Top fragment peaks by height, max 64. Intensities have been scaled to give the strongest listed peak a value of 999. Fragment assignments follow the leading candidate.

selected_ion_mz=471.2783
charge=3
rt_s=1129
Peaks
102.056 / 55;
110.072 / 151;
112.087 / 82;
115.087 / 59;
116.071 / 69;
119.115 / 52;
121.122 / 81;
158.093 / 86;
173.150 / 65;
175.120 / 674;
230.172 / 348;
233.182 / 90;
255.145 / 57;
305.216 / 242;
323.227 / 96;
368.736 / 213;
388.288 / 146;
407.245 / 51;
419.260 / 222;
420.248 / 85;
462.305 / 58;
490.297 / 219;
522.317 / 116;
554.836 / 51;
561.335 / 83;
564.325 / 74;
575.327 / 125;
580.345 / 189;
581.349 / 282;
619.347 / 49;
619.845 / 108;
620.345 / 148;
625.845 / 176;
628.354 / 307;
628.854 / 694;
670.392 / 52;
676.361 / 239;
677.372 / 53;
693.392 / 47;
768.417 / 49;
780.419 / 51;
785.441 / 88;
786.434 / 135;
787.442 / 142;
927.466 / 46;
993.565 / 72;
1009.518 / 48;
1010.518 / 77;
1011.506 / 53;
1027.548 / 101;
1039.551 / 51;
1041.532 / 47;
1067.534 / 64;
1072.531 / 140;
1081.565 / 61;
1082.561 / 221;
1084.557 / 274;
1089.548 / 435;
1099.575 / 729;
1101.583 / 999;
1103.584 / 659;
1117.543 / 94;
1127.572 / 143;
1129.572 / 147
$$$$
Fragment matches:
175.12  y1
368.74  y3++
993.57  y6
419.26  b1
490.30  b2
561.34  b3
676.36  b4
554.84  b5++
158.09  y1-NH3
462.31  a2
102.06  imm. E
112.09  imm. R-NH3
305.22  intact tag
Likeliest peptide: [+304.2071]-NAADK[+304.2071]ER (very high)
Modified residues: a TMTpro tag on the N-terminus and a TMTpro tag on K5 | Elemental formula: C47[13C]14H104N14[15N]4O19 | Explained intensity: 21% | Cleavages seen: 6 of 6 | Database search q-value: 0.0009 | Residues whose order the peaks leave open: none

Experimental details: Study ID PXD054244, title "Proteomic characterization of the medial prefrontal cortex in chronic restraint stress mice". The sample under study is from Mus musculus. The protease used was trypsin. Acquisition instrument: Orbitrap Fusion Lumos.